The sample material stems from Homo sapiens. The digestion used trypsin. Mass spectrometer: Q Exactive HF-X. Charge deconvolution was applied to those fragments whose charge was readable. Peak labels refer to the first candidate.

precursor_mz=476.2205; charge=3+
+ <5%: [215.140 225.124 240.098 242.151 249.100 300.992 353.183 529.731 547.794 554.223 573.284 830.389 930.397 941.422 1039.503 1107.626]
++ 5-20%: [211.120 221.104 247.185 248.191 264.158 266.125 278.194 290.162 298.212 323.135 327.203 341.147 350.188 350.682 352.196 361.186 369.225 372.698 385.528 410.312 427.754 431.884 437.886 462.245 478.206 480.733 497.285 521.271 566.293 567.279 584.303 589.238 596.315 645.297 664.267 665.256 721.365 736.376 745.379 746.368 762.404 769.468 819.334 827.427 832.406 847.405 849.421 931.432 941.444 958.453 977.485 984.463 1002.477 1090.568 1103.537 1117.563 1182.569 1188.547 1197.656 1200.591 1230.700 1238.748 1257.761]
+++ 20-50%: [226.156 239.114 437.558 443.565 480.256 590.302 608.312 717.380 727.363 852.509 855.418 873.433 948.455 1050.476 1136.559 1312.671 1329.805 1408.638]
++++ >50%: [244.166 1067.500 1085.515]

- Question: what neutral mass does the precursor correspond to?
  1425.640 Da, from (m/z − 1.00728) × 3.

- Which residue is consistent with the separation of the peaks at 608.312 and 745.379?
  The residue mass of histidine (H) is 137.059, which matches the gap of 137.067.

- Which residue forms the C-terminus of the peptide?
  Lysine [K].

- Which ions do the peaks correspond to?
  244.166 → y2
1085.515 → b9-H3PO4
239.114 → b2
873.433 → b7
608.312 → b5
443.565 → parent-H3PO4^3
727.363 → b6-H2O
855.418 → b7-H2O
480.256 → b4
226.156 → y2-H2O
717.380 → a6
590.302 → b5-H2O
1002.477 → b8
984.463 → b8-H2O
721.365 → y6-H3PO4
327.203 → y3-H3PO4
1182.569 → b10-H3PO4
745.379 → b6
462.245 → b4-H2O
665.256 → y5-NH3
596.315 → y10-H3PO4^2
584.303 → y5-H3PO4
266.125 → internal QH
221.104 → b2-H2O
211.120 → a2
1090.568 → y9-H3PO4
849.421 → y7-H3PO4
1188.547 → y9
819.334 → y6
645.297 → y10^2
361.186 → y6-H3PO4^2
352.196 → b3
664.267 → y5-H2O
977.485 → y8-H3PO4
242.151 → internal LQ
215.140 → internal TL
554.223 → y4

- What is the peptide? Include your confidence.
  HTLQQHQET[+79.9663]PK (almost certain)

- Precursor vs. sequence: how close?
  Since the calculated m/z is 476.2207, the error works out to -0.4 ppm.